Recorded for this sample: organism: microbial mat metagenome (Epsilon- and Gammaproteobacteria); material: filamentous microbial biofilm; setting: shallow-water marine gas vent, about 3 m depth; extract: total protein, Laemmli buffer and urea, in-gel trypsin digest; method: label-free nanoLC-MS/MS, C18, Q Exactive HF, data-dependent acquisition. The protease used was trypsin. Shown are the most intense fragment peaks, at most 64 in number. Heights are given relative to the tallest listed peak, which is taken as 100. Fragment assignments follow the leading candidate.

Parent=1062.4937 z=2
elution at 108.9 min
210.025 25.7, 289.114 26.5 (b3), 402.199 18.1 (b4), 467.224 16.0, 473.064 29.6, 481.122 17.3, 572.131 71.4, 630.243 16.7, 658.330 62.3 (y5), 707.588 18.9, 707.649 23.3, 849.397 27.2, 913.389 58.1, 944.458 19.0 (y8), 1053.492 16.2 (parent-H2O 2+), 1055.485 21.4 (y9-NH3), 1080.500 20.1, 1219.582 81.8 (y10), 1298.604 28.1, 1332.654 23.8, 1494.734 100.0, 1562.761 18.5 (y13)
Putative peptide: SSNLC(cam)TEIFQNTAPNHYK, 90%
Modified residues: carbamidomethylation on C5; Elemental formula: C91H138N26O31S; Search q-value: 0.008